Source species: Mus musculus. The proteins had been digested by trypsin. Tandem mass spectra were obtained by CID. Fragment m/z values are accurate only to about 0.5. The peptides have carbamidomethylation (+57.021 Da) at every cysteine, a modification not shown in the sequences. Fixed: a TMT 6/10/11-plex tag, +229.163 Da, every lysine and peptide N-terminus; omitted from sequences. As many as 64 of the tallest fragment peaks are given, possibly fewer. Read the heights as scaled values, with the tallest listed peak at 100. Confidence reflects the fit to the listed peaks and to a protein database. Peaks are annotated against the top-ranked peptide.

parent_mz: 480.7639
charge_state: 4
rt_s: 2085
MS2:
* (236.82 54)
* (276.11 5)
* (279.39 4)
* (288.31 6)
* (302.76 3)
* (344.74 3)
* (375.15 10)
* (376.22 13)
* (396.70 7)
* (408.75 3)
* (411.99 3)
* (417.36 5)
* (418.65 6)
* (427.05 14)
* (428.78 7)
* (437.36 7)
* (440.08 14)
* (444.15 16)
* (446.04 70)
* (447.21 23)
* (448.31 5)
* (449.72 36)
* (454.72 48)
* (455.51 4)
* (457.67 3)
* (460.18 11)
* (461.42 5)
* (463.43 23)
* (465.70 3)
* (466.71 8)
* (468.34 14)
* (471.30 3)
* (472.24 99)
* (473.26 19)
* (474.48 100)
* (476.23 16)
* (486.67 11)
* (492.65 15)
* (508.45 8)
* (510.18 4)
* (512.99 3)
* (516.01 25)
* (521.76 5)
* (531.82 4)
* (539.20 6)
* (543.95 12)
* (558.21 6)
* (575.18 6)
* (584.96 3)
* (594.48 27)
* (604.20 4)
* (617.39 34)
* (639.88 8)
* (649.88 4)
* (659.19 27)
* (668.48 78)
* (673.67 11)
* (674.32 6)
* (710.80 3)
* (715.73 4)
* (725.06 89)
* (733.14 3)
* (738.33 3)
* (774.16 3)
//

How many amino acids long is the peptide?
Its length is 15 residues.

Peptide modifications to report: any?
No, there is none to report.

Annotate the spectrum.
mz,ion
236.82,y4++
276.11,y2
375.15,y3
427.05,b9+++
444.15,b2
446.04,b10+++
472.24,y4
473.26,y4 M+1
476.23,precursor-H2O++++
508.45,y9++
543.95,y10++
594.48,y11++
604.20,b3
639.88,b9++
659.19,y12++ or b10-H2O++
668.48,b10++
725.06,b11++

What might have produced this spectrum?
{"TLCETAHVHGLPVTR": "near certain, 99%"}

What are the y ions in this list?
y2, y3, y4, y9, y10 and y11.

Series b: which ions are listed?
b2, b3, b9, b10 and b11.

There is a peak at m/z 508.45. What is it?
m/z 508.45 is y9++: the last 9 residues (HVHGLPVTR), charge 2+.